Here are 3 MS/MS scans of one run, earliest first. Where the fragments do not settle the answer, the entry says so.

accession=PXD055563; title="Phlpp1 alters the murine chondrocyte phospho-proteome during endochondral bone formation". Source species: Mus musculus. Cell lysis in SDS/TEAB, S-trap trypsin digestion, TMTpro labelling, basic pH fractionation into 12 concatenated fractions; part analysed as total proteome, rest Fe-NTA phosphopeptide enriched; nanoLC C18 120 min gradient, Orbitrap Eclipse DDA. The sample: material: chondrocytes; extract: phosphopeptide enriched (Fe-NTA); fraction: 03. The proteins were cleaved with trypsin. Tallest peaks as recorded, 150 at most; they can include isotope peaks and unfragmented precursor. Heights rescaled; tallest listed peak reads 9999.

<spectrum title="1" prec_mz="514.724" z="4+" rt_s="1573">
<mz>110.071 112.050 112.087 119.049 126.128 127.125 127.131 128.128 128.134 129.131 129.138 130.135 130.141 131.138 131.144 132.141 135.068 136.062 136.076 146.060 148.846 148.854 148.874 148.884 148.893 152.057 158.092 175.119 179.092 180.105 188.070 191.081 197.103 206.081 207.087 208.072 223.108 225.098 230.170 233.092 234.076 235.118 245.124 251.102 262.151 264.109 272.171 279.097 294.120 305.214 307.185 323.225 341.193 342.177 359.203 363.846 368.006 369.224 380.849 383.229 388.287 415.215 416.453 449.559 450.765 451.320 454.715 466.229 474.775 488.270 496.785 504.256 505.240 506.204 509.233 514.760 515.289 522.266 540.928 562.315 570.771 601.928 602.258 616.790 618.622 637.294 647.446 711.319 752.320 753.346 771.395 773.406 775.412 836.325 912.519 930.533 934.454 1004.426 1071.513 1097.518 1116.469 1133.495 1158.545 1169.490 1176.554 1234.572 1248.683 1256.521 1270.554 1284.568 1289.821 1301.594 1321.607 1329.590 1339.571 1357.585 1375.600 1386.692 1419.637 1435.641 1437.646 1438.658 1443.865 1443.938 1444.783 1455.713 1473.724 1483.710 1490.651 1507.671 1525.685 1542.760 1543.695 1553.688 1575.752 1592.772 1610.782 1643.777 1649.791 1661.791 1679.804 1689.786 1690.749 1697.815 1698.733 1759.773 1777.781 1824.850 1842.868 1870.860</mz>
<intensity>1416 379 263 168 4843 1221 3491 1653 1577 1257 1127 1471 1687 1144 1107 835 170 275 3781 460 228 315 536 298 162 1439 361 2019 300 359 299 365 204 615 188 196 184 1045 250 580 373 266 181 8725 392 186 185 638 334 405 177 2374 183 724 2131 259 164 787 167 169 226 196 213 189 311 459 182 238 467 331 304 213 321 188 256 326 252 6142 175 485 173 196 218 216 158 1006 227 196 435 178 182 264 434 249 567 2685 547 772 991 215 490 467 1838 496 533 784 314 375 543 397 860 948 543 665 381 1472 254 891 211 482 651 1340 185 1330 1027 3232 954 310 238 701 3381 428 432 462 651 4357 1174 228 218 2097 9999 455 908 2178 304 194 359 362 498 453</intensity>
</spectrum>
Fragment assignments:
m/z 110.071: imm(H)
m/z 112.087: imm(R-NH3)
m/z 126.128: reporter ion
m/z 127.125: reporter ion
m/z 127.131: reporter ion
m/z 128.128: reporter ion
m/z 128.134: reporter ion
m/z 129.131: reporter ion
m/z 129.138: reporter ion
m/z 130.135: reporter ion
m/z 130.141: reporter ion
m/z 131.138: reporter ion
m/z 131.144: reporter ion
m/z 132.141: reporter ion
m/z 136.076: imm(Y)
m/z 158.092: y1-NH3
m/z 175.119: y1
m/z 180.105: y3++
m/z 245.124: y2-NH3
m/z 262.151: y2
m/z 305.214: tag ion
m/z 341.193: y3-H2O
m/z 342.177: y3-NH3
m/z 359.203: y3
m/z 454.715: y7++
m/z 504.256: y4-H2O
m/z 505.240: y4-NH3
m/z 522.266: y4
m/z 637.294: y5
m/z 752.320: y6
m/z 1321.607: b9-H3PO4
m/z 1375.600: y12-H3PO4
Possible peptides:
1) (tmtpro)-DYSHS(ph)SSRDDYPSR, 0.30
2) (tmtpro)-DYS(ph)HSSSRDDYPSR, 0.25
3) (tmtpro)-DY(ph)SHSSSRDDYPSR, 0.20
4) (tmtpro)-DYSHSS(ph)SRDDYPSR, 0.15
Same sequence; the site is what is uncertain.
Neutral mass: 2054.867 Da

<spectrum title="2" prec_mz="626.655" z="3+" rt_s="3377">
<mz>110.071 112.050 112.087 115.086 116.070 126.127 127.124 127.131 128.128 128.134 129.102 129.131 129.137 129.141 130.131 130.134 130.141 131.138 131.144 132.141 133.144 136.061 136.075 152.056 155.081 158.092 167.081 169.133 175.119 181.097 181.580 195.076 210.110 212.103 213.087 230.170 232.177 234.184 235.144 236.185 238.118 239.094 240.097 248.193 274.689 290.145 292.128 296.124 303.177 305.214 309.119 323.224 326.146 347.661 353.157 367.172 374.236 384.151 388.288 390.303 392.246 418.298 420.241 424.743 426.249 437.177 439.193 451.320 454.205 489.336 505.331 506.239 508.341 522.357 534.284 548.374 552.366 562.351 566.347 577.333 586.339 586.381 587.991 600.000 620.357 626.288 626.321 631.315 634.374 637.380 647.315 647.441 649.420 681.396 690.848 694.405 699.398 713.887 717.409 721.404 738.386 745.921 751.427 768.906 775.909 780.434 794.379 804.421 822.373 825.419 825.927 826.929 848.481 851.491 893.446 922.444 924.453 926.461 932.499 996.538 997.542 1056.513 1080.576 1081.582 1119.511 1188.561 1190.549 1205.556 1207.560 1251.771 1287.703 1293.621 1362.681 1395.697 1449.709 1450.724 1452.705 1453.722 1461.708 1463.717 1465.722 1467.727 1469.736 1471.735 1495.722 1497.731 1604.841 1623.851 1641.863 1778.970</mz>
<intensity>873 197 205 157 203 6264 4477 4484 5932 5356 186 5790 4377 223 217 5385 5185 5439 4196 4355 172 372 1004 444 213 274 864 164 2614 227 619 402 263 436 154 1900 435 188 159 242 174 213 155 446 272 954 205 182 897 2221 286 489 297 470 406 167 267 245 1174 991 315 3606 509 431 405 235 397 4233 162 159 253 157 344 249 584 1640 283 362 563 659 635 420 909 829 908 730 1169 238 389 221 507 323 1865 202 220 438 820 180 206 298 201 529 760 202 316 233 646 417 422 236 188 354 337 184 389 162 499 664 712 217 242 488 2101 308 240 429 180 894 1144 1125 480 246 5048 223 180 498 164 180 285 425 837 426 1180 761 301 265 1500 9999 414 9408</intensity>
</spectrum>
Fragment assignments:
m/z 126.127: reporter ion
m/z 127.124: reporter ion
m/z 127.131: reporter ion
m/z 128.128: reporter ion
m/z 128.134: reporter ion
m/z 129.131: reporter ion
m/z 129.137: reporter ion
m/z 129.141: reporter ion
m/z 130.131: reporter ion
m/z 130.134: reporter ion
m/z 130.141: reporter ion
m/z 131.138: reporter ion
m/z 131.144: reporter ion
m/z 132.141: reporter ion
m/z 133.144: reporter ion
m/z 305.214: tag ion
m/z 392.246: b1
m/z 424.743: y6++
m/z 451.320: y1
m/z 505.331: b2
m/z 566.347: y2
m/z 620.357: b3
m/z 637.380: y3
m/z 694.405: y4
m/z 721.404: b4
m/z 751.427: y5
m/z 848.481: y6
m/z 932.499: b6-H3PO4
Possible peptides:
1) (tmtpro)-SIDTQT(ph)PGGADK(tmtpro), 0.85
Chemical formula: C64[13C]14H131N16[15N]4O30P
Organism: Mus musculus
Neutral mass: 1876.943 Da

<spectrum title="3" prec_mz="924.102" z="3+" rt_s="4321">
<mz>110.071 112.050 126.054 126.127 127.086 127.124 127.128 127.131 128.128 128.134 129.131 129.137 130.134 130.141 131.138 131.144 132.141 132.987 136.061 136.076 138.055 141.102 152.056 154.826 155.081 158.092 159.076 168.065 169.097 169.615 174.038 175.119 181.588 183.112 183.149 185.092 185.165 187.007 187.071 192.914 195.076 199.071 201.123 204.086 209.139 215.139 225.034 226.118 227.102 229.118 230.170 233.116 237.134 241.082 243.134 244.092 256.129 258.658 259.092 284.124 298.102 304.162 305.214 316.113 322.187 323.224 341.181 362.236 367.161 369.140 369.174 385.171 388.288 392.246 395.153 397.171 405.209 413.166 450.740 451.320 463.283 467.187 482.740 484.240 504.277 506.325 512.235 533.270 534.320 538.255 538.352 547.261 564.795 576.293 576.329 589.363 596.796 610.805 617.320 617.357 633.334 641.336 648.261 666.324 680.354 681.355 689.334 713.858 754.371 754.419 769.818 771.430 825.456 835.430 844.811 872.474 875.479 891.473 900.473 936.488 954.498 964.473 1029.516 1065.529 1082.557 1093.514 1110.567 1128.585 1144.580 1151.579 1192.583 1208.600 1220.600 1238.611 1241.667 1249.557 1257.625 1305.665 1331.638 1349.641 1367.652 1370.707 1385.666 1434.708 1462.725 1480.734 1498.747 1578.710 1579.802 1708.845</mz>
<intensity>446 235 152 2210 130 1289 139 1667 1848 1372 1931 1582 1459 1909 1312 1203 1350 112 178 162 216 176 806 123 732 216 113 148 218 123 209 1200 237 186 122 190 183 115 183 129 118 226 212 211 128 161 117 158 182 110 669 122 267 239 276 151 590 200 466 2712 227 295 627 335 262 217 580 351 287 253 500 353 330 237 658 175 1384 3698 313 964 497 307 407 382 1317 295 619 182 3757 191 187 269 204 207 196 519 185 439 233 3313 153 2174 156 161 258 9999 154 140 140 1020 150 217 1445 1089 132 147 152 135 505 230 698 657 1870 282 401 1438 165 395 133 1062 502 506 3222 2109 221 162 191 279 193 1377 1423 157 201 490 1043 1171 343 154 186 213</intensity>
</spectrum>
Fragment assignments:
m/z 110.071: imm(H)
m/z 126.127: reporter ion
m/z 127.086: int. PG-CO
m/z 127.124: reporter ion
m/z 127.128: reporter ion
m/z 127.131: reporter ion
m/z 128.128: reporter ion
m/z 128.134: reporter ion
m/z 129.131: reporter ion
m/z 129.137: reporter ion
m/z 130.134: reporter ion
m/z 130.141: reporter ion
m/z 131.138: reporter ion
m/z 131.144: reporter ion
m/z 132.141: reporter ion
m/z 155.081: int. PG
m/z 158.092: y1-NH3
m/z 159.076: int. GE-CO
m/z 175.119: y1
m/z 183.112: int. VT-H2O
m/z 187.071: int. GE
m/z 201.123: int. VT
m/z 209.139: int. HV-CO
m/z 215.139: int. LE-CO
m/z 229.118: int. EV
m/z 237.134: int. HV
m/z 241.082: int. EE-H2O
m/z 243.134: int. LE
m/z 259.092: int. EE
m/z 284.124: int. PGE
m/z 298.102: int. GEE-H2O
m/z 304.162: y2
m/z 305.214: tag ion
m/z 316.113: int. GEE
m/z 322.187: int. ALH
m/z 362.236: b1
m/z 405.209: y3
m/z 413.166: int. PGEE
m/z 463.283: b2
m/z 504.277: y4
m/z 506.325: a3
m/z 512.235: int. PGEEV
m/z 533.270: y9-NH3++
m/z 534.320: b3
m/z 576.293: y10-H3PO4++
m/z 617.357: b4-CH4SO
m/z 641.336: y5
m/z 681.355: b4
m/z 754.419: y6
m/z 771.430: b6-CH4SO
m/z 825.456: y7
m/z 835.430: b6
m/z 900.473: b7-CH4SO
m/z 936.488: y8-H2O
m/z 954.498: y8
m/z 964.473: b7
m/z 1029.516: b8-CH4SO
m/z 1065.529: y9-NH3
m/z 1082.557: y9
m/z 1093.514: b8
m/z 1128.585: b9-CH4SO
m/z 1151.579: y10-H3PO4
m/z 1192.583: b9
m/z 1238.611: y11-H3PO4
m/z 1241.667: b10-CH4SO
m/z 1249.557: y10
m/z 1305.665: b10
m/z 1367.652: y12-H3PO4
m/z 1370.707: b11-CH4SO
m/z 1434.708: b11
m/z 1480.734: y13-H3PO4
m/z 1578.710: y13
m/z 1579.802: y14-H3PO4
m/z 1708.845: y15-H3PO4
Possible peptides:
1) (tmtpro)-GTAM(ox)PGEEVLESS(ph)QEALHVTER, 0.98
Chemical formula: C106[13C]7H186N29[15N]2O45PS
Organism: Mus musculus
Neutral mass: 2769.284 Da